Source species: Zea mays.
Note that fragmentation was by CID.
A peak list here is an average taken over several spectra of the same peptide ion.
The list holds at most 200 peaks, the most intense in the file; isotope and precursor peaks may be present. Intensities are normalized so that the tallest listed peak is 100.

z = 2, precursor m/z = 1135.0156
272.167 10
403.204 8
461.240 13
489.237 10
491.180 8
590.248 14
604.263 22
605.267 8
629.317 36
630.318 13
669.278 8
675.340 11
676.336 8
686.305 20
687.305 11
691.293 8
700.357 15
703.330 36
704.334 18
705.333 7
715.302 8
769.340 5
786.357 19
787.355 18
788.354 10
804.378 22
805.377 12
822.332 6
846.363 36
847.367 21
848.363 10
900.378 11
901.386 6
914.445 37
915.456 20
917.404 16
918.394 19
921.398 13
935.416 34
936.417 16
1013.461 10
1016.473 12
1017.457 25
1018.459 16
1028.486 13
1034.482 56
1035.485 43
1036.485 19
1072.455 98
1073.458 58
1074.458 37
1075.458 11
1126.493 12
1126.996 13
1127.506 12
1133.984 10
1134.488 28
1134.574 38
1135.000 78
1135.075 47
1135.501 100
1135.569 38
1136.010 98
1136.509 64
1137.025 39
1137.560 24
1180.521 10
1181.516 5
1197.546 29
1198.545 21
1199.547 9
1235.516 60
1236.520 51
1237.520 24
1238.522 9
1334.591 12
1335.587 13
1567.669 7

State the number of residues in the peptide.
Peptide length = 18 residues.

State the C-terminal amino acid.
Arginine [R].

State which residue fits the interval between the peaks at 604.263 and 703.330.
The observed gap, 99.067, agrees with the residue mass of valine (V), 99.068.

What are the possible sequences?
* INNFDVTMVYPEPWC(cam)MPR 99%

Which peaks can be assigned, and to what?
272.167 y2 | 403.204 y3 | 461.240 a4 | 489.237 b4 | 491.180 int NNFD | 604.263 b5 | 605.267 b5+i | 675.340 a6 | 676.336 a6+i | 686.305 b6-NH3 | 687.305 b6-NH3+i | 703.330 b6 | 704.334 b6+i | 705.333 b6+2i | 804.378 b7 | 805.377 b7+i | 846.363 y6 | 847.367 y6+i | 848.363 y6+2i | 917.404 b8-H2O | 918.394 b8-NH3 | 935.416 b8 | 936.417 b8+i | 1016.473 b9-H2O | 1017.457 b9-NH3 | 1018.459 b9-NH3+i | 1034.482 b9 | 1035.485 b9+i | 1036.485 b9+2i | 1072.455 y8 | 1073.458 y8+i | 1074.458 y8+2i | 1075.458 y8+3i | 1126.493 prec-NH3(2+) | 1126.996 prec-NH3(2+)+i | 1127.506 prec-NH3(2+)+2i | 1135.000 prec(2+) | 1135.501 prec(2+)+i | 1136.010 prec(2+)+2i | 1136.509 prec(2+)+3i | 1180.521 b10-NH3 | 1181.516 b10-NH3+i | 1197.546 b10 | 1198.545 b10+i | 1199.547 b10+2i | 1235.516 y9 | 1236.520 y9+i | 1237.520 y9+2i | 1238.522 y9+3i | 1334.591 y10 | 1335.587 y10+i

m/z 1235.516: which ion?
What appears at m/z 1235.516 is y9, namely the last 9 residues (YPEPWCMPR), charge 1+.

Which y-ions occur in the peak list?
y2, y3, y6, y8, y9 and y10.